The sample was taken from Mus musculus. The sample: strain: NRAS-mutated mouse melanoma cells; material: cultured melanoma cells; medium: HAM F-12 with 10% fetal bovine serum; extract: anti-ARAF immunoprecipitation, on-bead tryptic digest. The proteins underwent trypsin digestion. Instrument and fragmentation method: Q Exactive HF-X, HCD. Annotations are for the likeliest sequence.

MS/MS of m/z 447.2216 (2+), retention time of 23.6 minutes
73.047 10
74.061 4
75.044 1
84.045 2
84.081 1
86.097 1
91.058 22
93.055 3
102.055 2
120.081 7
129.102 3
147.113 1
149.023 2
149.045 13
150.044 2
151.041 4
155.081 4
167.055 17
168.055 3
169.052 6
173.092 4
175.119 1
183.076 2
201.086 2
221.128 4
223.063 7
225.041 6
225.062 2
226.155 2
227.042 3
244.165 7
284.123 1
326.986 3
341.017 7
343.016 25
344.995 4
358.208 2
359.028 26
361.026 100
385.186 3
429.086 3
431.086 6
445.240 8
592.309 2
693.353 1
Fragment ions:
m/z 147.113: y1 +K
m/z 244.165: y2 +P
m/z 358.208: y3 +N
m/z 445.240: y4 +S
m/z 592.309: y5 +F
m/z 693.353: y6 +T
m/z 201.086: b2 +EA
m/z 129.102: y1-H2O
m/z 226.155: y2-H2O
m/z 183.076: b2-H2O
m/z 284.123: b3-H2O
m/z 102.055: a1
m/z 173.092: a2
m/z 74.061: T immonium
m/z 84.045: E-H2O immonium
m/z 84.081: K-NH3 immonium
m/z 120.081: F immonium
Peptide: EATFSNPK
Chance of being right: 90%
Modified residues: none
Molecular formula: C39H60N10O14
Calculated monoisotopic mass: 892.4290 Da
Error: -0.4 ppm
Matched intensity: 15%
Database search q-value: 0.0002
Precursor neutral mass: 892.429 Da
Order not shown by the fragments: E1-A2